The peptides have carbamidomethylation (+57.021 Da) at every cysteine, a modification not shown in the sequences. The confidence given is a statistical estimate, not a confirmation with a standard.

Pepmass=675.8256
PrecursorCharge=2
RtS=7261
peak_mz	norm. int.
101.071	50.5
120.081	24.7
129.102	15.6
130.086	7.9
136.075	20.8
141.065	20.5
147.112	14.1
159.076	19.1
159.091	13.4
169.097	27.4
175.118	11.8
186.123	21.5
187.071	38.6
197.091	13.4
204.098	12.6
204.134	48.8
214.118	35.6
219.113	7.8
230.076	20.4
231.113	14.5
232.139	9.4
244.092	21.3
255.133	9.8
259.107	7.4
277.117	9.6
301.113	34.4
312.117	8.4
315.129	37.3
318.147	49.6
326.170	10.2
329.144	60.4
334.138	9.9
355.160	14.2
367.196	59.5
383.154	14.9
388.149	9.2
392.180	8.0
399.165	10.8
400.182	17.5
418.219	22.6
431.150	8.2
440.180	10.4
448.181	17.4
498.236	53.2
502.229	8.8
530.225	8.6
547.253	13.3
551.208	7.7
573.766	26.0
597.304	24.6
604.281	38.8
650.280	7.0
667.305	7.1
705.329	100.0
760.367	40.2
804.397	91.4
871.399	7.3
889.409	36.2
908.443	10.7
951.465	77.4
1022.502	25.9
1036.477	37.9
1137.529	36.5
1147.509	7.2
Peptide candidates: {"VNDAFVTGEWGR": "almost certain, 99%"}
PTMs: none | Molecular formula: C60H87N17O19 | Precursor mass error: +0.2 ppm | Cleavages seen: 9 of 11 | Organism: Homo sapiens | Neutral mass: 1349.637 Da | Order not shown by the fragments: V1-N2, G8-E9
Fragment annotation:
m/z 120.081: immonium F
m/z 141.065: internal-TG-18
m/z 159.076: internal-TG
m/z 159.091: immonium W
m/z 175.118: y1
m/z 186.123: a2
m/z 187.071: internal-DA
m/z 197.091: b2-17
m/z 214.118: b2
m/z 219.113: internal-AF
m/z 230.076: internal-ND
m/z 232.139: y2
m/z 301.113: internal-NDA
m/z 312.117: b3-17
m/z 329.144: b3
m/z 334.138: internal-DAF
m/z 383.154: b4-17
m/z 400.182: b4
m/z 418.219: y3
m/z 448.181: internal-NDAF
m/z 530.225: b5-17
m/z 547.253: b5
m/z 604.281: y5
m/z 667.305: p-17^2
m/z 705.329: y6
m/z 951.465: y8
m/z 1022.502: y9
m/z 1137.529: y10

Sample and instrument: Sample origin: Homo sapiens. Recorded for this sample: material: colorectal tissue, microdissected cells (FFPE); clinical group: cancer. Fragment ions were generated by HCD.